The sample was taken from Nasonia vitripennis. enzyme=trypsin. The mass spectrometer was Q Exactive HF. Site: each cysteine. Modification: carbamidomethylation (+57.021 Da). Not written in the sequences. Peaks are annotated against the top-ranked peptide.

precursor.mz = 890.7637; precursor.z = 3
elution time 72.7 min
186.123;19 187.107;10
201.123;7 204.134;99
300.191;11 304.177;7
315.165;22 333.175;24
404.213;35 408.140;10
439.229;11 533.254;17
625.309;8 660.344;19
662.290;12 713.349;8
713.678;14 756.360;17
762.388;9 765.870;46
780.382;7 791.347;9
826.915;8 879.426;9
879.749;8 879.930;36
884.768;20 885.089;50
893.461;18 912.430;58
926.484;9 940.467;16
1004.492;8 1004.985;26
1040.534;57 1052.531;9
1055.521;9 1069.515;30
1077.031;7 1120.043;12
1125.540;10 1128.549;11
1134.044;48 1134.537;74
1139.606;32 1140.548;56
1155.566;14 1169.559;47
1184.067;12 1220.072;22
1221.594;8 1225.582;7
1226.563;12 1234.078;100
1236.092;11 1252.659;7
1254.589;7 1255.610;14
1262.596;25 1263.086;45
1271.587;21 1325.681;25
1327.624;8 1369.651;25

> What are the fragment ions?
204.134 (y2 +GK), 333.175 (y3 +E), 404.213 (y4 +A), 533.254 (y5 +E), 662.290 (y6 +E), 791.347 (y7 +E), 765.870 (y13^2+), 879.930 (y15^2+ +LD), 1184.067 (y20^2+), 304.177 (b2 +FR), 660.344 (b5 +NLE), 912.430 (b7 +HD), 1140.548 (b9 +LD), 1254.589 (b10 +N), 762.388 (b12^2+ +IR), 826.915 (b13^2+ +E), 940.467 (b15^2+ +QV), 1004.985 (b16^2+ +E), 1069.515 (b17^2+ +E), 1134.044 (b18^2+ +E), 1169.559 (b19^2+ +A), 1234.078 (b20^2+ +E), 1262.596 (b21^2+ +G), 186.123 (y2-H2O), 187.107 (y2-NH3), 315.165 (y3-H2O), 780.382 (b6-NH3), 1125.540 (b18-NH3^2+), 1225.582 (b20-NH3^2+), 884.768 (precursor-H2O^3+), 885.089 (precursor-NH3^3+), 1134.537 (b18^2+ M+1)

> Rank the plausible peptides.
FRNLEHDLDNIREQVEEEAEGK
Confidence: 99%

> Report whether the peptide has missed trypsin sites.
Missed sites: 2, after R2 and R12.

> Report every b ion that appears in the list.
b2, b5, b7, b9, b10, b12, b13, b15, b16, b17, b18, b19, b20 and b21.

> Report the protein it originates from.
Myosin heavy chain, muscle (A0A7M7PYU5), residues 1392 to 1413; the same sequence is also encoded elsewhere (other genes: 29).